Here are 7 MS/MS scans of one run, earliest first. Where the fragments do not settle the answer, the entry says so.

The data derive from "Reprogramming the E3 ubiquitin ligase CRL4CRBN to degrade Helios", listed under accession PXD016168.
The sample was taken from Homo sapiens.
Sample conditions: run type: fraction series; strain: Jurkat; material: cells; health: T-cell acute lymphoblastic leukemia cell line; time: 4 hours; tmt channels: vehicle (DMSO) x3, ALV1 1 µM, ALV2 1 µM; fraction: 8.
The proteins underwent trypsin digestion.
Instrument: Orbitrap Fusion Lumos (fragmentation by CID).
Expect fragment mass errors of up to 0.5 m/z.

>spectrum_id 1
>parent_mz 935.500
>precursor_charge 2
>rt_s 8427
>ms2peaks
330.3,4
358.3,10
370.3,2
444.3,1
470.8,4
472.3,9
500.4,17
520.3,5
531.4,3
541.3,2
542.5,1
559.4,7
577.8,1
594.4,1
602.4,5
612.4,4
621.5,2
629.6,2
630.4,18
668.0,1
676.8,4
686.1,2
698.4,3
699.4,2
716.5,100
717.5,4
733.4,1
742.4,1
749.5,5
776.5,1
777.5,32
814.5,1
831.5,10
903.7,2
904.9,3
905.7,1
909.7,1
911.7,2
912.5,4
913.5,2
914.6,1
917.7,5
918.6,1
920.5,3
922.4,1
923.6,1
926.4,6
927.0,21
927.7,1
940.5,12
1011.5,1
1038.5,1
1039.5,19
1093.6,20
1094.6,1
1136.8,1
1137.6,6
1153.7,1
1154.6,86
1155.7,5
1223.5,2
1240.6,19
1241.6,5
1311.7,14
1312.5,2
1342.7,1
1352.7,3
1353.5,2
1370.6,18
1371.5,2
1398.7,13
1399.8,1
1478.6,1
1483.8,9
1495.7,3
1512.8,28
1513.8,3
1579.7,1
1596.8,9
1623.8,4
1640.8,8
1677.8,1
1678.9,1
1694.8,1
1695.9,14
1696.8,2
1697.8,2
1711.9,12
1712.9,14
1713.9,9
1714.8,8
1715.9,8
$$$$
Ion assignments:
* 500.4 = y4
* 716.5 = y6
* 831.5 = y7
* 1093.6 = y9
* 1240.6 = y10
* 1311.7 = y11
* 1398.7 = y12
* 1512.8 = y13
* 358.3 = b1
* 472.3 = b2
* 559.4 = b3
* 630.4 = b4
* 777.5 = b5
* 940.5 = b6
* 1039.5 = b7
* 1154.6 = b8
* 1370.6 = b10
* 1483.8 = b11
* 1596.8 = b12
* 1695.9 = b13
* 698.4 = y6-H2O
* 1495.7 = y13-NH3
* 541.3 = b3-H2O
* 1137.6 = b8-NH3
* 1352.7 = b10-H2O
* 330.3 = a1
* 531.4 = a3
* 602.4 = a4
* 749.5 = a5
* 717.5 = y6 iso1
* 1094.6 = y9 iso1
* 1155.7 = b8 iso1
* 1353.5 = b10-H2O iso1
* 1371.5 = b10 iso1
* 1399.8 = y12 iso1
* 1513.8 = y13 iso1
* 1696.8 = b13 iso1
Suggested sequence: [+229.1629]-QNSAFYVDSELLVR
Posterior probability: 0.99
Formula: C81[13C]4H133N20[15N]O26
Monoisotopic mass: 1868.9835 Da
Explained intensity: 74%

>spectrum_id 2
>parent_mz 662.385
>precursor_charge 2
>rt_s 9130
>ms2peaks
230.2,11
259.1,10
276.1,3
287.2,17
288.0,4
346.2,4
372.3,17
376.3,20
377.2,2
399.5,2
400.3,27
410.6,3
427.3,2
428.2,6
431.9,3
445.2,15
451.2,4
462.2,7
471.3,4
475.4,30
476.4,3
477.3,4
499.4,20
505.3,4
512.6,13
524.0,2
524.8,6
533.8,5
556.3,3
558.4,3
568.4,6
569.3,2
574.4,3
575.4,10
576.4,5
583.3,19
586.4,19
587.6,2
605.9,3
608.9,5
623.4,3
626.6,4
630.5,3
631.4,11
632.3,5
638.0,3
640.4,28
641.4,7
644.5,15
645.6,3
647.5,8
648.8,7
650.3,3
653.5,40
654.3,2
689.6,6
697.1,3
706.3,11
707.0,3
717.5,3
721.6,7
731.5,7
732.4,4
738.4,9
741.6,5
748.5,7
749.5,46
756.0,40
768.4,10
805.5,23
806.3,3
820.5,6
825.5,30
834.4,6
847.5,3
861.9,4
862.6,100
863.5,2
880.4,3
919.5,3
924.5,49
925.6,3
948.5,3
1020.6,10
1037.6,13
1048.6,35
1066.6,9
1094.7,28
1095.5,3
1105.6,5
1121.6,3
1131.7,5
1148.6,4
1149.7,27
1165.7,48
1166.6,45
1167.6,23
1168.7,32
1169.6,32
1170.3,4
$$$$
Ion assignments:
* 276.1 = y2
* 462.2 = y3
* 575.4 = y4
* 738.4 = y5
* 825.5 = y6
* 924.5 = y7
* 1037.6 = y8
* 287.2 = b1
* 400.3 = b2
* 499.4 = b3
* 586.4 = b4
* 749.5 = b5
* 862.6 = b6
* 1048.6 = b7
* 1149.7 = b8
* 445.2 = y3-NH3
* 568.4 = b4-H2O
* 731.5 = b5-H2O
* 1131.7 = b8-H2O
* 372.3 = a2
* 471.3 = a3
* 259.1 = a1 or y2-NH3
* 1020.6 = y8-NH3 or a7
* 653.5 = p-H2O²⁺
* 569.3 = b4-H2O iso1
* 587.6 = b4 iso1
* 732.4 = b5-H2O iso1
* 863.5 = b6 iso1
* 925.6 = y7 iso1
Suggested sequence: [+229.1629]-GIVSYLWTR
Posterior probability: 0.99
Formula: C60[13C]4H99N14[15N]O15
Monoisotopic mass: 1322.7550 Da
Explained intensity: 45%

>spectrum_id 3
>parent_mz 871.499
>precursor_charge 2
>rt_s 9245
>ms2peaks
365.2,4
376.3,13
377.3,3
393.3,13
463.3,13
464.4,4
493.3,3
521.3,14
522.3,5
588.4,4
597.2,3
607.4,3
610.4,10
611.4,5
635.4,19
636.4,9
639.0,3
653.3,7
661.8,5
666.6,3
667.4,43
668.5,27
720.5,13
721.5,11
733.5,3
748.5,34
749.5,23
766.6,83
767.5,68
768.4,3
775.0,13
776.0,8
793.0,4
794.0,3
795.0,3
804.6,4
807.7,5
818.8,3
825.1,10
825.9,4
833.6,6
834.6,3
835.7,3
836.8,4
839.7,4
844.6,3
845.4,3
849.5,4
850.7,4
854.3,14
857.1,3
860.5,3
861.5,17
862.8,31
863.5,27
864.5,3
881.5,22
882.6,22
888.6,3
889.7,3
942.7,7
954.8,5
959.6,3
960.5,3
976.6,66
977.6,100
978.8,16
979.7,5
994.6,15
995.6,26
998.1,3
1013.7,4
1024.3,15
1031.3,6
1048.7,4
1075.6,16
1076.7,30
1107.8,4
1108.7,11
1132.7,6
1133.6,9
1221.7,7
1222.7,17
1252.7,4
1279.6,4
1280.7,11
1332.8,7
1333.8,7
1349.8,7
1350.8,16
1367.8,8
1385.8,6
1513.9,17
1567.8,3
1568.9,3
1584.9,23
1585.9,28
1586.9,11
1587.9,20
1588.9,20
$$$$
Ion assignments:
* 376.3 = y1
* 463.3 = y2
* 610.4 = y3
* 667.4 = y4
* 766.6 = y5
* 881.5 = y6
* 994.6 = y7
* 1107.8 = y8
* 1221.7 = y9
* 393.3 = b1
* 521.3 = b2
* 635.4 = b3
* 748.5 = b4
* 861.5 = b5
* 976.6 = b6
* 1075.6 = b7
* 1132.7 = b8
* 1279.6 = b9
* 977.6 = y7-NH3
* 1332.8 = y10-NH3
* 959.6 = b6-NH3
* 365.2 = a1
* 493.3 = a2
* 607.4 = a3
* 720.5 = a4
* 862.8 = p-H2O²⁺
* 377.3 = y1 iso1
* 464.4 = y2 iso1
* 522.3 = b2 iso1
* 636.4 = b3 iso1
* 1333.8 = y10-NH3 iso1
Suggested sequence: [+229.1629]-YQNLIDVGFSK[+229.1629]
Posterior probability: 0.99
Formula: C75[13C]8H130N16[15N]2O22
Monoisotopic mass: 1740.9816 Da
Explained intensity: 47%

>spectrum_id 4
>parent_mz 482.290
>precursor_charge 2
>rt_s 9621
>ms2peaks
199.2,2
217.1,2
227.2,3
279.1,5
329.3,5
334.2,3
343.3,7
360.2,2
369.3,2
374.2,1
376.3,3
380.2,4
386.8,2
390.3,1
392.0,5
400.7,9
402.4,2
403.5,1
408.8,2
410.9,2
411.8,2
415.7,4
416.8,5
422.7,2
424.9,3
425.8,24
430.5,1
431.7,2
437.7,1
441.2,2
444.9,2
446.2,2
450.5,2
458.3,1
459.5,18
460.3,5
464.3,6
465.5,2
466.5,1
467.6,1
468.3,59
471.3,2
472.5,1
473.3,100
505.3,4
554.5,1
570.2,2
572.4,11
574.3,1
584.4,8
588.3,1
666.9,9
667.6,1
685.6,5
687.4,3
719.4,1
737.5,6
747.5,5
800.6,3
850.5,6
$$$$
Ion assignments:
* 279.1 = y2
* 343.3 = b1
* 572.4 = b4
* 685.6 = b5
Suggested sequence: [+229.1629]-ISAALPY
Posterior probability: 0.80

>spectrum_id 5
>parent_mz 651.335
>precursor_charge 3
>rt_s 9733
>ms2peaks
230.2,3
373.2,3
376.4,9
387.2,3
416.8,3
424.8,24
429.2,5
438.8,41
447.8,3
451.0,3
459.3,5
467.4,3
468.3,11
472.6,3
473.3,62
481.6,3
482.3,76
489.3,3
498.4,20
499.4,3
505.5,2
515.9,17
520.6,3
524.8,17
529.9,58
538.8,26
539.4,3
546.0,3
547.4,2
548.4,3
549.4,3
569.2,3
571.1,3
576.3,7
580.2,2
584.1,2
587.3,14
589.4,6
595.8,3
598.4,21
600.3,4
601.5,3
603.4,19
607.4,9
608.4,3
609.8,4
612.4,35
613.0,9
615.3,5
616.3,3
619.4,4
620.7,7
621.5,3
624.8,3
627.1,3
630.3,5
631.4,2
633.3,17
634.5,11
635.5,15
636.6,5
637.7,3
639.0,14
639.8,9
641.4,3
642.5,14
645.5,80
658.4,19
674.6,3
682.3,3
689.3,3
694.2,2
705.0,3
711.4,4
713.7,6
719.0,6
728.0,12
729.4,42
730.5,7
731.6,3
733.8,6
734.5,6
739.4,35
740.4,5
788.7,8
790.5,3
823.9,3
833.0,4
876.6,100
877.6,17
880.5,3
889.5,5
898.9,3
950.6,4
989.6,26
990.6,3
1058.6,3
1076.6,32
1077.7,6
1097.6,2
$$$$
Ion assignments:
* 498.4 = y4
* 658.4 = y5
* 729.4 = y6
* 876.6 = y7
* 989.6 = y8
* 1076.6 = y9
* 607.4 = y10²⁺
* 576.3 = b2
* 739.4 = b3
* 482.3 = b5²⁺
* 612.4 = b7²⁺
* 728.0 = b9²⁺
* 833.0 = b11²⁺
* 889.5 = b12²⁺
* 641.4 = y5-NH3
* 598.4 = y10-H2O²⁺
* 603.4 = b7-H2O²⁺
* 639.0 = b8-H2O²⁺
* 711.4 = a3
* 438.8 = y7²⁺ or b4²⁺
* 529.9 = b6-H2O²⁺ or y9-H2O²⁺
* 538.8 = b6²⁺ or y9²⁺
* 645.5 = p-H2O³⁺
* 499.4 = y4 iso1
* 730.5 = y6 iso1
* 740.4 = b3 iso1
* 877.6 = y7 iso1
* 990.6 = y8 iso1
* 1077.7 = y9 iso1
Suggested sequence: [+229.1629]-C[+57.0215]WYHSIFAC[+57.0215]PILR
Posterior probability: 0.99
Formula: C88[13C]4H135N22[15N]O20S2
Monoisotopic mass: 1950.9800 Da
Explained intensity: 63%

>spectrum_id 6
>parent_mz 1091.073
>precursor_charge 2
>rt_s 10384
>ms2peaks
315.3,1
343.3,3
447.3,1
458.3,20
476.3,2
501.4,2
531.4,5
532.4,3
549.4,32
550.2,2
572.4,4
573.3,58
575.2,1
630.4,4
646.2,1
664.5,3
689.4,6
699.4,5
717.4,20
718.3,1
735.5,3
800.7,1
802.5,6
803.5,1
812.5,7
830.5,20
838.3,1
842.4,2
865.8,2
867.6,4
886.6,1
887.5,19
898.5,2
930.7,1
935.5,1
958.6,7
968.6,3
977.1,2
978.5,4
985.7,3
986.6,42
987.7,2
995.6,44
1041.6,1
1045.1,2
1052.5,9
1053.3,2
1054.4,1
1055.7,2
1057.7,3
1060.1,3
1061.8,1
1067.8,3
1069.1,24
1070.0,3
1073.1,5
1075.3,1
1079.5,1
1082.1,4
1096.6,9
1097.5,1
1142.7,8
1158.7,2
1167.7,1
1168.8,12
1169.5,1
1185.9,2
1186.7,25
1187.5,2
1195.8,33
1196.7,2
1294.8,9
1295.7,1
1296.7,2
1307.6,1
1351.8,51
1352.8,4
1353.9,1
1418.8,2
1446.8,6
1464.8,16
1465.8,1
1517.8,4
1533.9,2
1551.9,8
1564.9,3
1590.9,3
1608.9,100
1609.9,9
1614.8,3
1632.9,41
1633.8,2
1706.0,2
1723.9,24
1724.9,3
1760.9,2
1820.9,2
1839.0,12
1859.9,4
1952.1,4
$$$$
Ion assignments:
* 549.4 = y4
* 664.5 = y5
* 735.5 = y6
* 898.5 = y7
* 995.6 = y8
* 1096.6 = y9
* 1195.8 = y10
* 1294.8 = y11
* 1351.8 = y12
* 1464.8 = y13
* 1551.9 = y14
* 1608.9 = y15
* 1723.9 = y16
* 1839.0 = y17
* 343.3 = b1
* 458.3 = b2
* 573.3 = b3
* 630.4 = b4
* 717.4 = b5
* 830.5 = b6
* 887.5 = b7
* 986.6 = b8
* 1186.7 = b10
* 1517.8 = b13
* 1632.9 = b14
* 1859.9 = b16
* 531.4 = y4-H2O
* 978.5 = y8-NH3
* 1590.9 = y15-H2O
* 1706.0 = y16-H2O
* 699.4 = b5-H2O
* 812.5 = b6-H2O
* 968.6 = b8-H2O
* 1067.8 = b9-H2O
* 1168.8 = b10-H2O
* 1614.8 = b14-H2O
* 689.4 = a5
* 802.5 = a6
* 958.6 = a8
* 1057.7 = a9
* 1082.1 = p-H2O²⁺
* 550.2 = y4 iso1
* 718.3 = b5 iso1
* 987.7 = b8 iso1
* 1097.5 = y9 iso1
* 1196.7 = y10 iso1
* 1295.7 = y11 iso1
* 1352.8 = y12 iso1
* 1465.8 = y13 iso1
* 1609.9 = y15 iso1
* 1633.8 = b14 iso1
* 1724.9 = y16 iso1
Suggested sequence: [+229.1629]-LDDGSIGVVTPYADQVFR
Posterior probability: 0.99
Formula: C95[13C]4H154N23[15N]O31
Monoisotopic mass: 2180.1316 Da
Explained intensity: 85%

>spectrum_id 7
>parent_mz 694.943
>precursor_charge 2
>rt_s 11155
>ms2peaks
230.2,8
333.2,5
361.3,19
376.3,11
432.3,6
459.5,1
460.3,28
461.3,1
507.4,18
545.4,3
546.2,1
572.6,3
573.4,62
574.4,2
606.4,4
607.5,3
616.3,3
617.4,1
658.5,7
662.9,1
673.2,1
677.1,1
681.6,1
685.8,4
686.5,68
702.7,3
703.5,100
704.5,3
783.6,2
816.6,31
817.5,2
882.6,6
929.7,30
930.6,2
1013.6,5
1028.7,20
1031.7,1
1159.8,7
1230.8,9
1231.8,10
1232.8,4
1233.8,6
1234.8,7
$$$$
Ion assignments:
* 376.3 = y1
* 507.4 = y2
* 606.4 = y3
* 703.5 = y4
* 816.6 = y5
* 929.7 = y6
* 1028.7 = y7
* 361.3 = b1
* 460.3 = b2
* 573.4 = b3
* 783.6 = b5
* 882.6 = b6
* 1013.6 = b7
* 333.2 = a1
* 432.3 = a2
* 545.4 = a3
* 658.5 = a4
* 461.3 = b2 iso1
* 574.4 = b3 iso1
* 704.5 = y4 iso1
* 817.5 = y5 iso1
* 930.6 = y6 iso1
Suggested sequence: [+229.1629]-MVLLPVMK[+229.1629]
Posterior probability: 0.99
Formula: C59[13C]8H119N11[15N]2O13S2
Monoisotopic mass: 1387.8701 Da
Explained intensity: 72%